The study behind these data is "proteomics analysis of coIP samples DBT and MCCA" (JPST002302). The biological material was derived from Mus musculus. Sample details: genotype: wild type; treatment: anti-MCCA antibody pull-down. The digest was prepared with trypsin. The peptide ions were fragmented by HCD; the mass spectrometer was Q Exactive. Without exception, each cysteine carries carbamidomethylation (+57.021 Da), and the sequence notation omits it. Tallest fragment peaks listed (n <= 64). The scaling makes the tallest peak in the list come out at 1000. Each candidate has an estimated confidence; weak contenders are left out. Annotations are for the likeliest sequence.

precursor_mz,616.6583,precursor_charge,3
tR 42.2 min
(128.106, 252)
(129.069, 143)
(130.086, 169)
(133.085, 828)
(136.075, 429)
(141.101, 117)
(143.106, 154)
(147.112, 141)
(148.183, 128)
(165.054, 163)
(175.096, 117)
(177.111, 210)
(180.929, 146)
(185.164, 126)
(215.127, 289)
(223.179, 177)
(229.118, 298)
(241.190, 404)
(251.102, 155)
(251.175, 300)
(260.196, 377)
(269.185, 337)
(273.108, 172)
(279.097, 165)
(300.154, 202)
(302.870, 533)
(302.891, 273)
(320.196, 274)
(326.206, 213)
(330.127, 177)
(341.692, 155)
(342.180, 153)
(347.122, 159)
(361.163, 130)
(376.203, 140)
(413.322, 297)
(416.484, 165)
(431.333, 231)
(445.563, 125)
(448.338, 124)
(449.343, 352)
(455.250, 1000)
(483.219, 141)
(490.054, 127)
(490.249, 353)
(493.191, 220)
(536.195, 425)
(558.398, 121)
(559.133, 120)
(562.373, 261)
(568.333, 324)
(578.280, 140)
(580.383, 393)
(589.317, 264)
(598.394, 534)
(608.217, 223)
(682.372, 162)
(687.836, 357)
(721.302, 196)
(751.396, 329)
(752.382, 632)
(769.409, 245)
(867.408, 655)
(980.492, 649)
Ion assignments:
147.112,y1 +K
260.196,y2 +I
490.249,y4 +DD
589.317,y5 +V
752.382,y6 +Y
867.408,y7 +D
980.492,y8 +I
269.185,b2 +[Acetyl]-LL
326.206,b3 +G
455.250,b4 +E
568.333,b5 +I
682.372,b6 +N
769.409,b7 +S
130.086,y1-NH3
251.175,b2-H2O
751.396,b7-H2O
128.106,a1
241.190,a2
229.118,int. ID
251.102,int. DY-CO
279.097,int. DY
300.154,int. LGE
330.127,int. VDD
493.191,int. DYVD
136.075,immonium Y
Likeliest peptide: [Acetyl]-LLGEINSVIDYVDDIK [85%]
PTMs: acetylation on the N-terminus; Chemical formula: C83H134N18O29; Monoisotopic mass: 1846.9564 Da; Bonds covered: 13 of 15; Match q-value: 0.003; Taxon: Mus musculus; Neutral mass: 1846.953 Da; Residues whose order the peaks leave open: L1-L2